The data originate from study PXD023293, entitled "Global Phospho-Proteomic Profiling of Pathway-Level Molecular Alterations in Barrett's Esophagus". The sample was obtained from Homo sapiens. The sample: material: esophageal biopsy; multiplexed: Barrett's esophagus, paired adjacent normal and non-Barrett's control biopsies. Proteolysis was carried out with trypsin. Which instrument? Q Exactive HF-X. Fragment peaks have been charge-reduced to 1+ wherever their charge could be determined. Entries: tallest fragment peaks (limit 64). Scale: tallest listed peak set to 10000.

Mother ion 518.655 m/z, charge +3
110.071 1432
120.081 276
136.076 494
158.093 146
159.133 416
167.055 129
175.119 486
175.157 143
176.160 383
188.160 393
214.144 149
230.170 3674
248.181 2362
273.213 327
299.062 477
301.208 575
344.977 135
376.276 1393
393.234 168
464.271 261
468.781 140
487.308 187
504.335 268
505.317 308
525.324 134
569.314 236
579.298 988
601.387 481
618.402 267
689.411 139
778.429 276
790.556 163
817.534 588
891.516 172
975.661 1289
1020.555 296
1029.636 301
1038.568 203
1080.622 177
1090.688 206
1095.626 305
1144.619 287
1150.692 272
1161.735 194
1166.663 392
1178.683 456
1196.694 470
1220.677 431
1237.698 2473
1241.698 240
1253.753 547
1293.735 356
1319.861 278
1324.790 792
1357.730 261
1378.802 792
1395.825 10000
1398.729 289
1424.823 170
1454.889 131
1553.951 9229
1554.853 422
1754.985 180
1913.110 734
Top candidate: [TMT6plex]-AYDK[TMT6plex]LEK[TMT6plex]
How sure: 99%
Modifications: a TMT 6/10/11-plex tag on the N-terminus, a TMT 6/10/11-plex tag on K4 and a TMT 6/10/11-plex tag on K7
Theoretical neutral mass: 1552.9433 Da
Matched intensity: 41%
Bonds covered: 6 of 6
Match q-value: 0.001
Neutral mass: 1552.943 Da
Specificity: one end was not made by the enzyme
Residues the ladder does not order: none
Peak annotations:
immonium Y: 136.076
whole tag: 230.170
a1: 273.213
b1: 301.208
y1: 376.276
b2: 464.271
b4^2+: 468.781
y2-H2O: 487.308
y2: 505.317
b5^2+: 525.324
b3: 579.298
y3: 618.402
y4: 975.661
y5: 1090.688
a6: 1150.692
b6: 1178.683
y6: 1253.753
precursor: 1553.951